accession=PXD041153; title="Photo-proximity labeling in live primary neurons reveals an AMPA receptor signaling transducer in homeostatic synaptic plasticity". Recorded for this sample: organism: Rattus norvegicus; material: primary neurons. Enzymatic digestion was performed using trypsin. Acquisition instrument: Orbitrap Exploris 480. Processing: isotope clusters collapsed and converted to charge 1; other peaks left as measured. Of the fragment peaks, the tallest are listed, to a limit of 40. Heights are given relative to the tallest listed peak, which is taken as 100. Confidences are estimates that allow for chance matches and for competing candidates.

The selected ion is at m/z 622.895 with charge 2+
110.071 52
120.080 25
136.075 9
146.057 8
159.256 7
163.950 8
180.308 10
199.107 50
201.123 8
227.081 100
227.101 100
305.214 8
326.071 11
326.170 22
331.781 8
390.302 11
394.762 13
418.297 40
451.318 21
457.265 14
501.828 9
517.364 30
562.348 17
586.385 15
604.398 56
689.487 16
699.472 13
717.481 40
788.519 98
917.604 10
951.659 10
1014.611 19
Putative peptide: [+304.2071]-IVSLAPEVL
ID confidence: firm, 99%
Other contenders: none found
Modifications: a TMTpro tag on the N-terminus
Monoisotopic mass: 1243.7712 Da
Intensity explained: 44%
Bonds covered: 6 of 8
Order taken from the database: P6-E7, V8-L9
Ions assigned:
305.214 → whole tag
326.170 → int. PEV
390.302 → a1
418.297 → b1
457.265 → y4
517.364 → b2
586.385 → b3-H2O
604.398 → b3
689.487 → a4
699.472 → b4-H2O
717.481 → b4
788.519 → b5
1014.611 → b7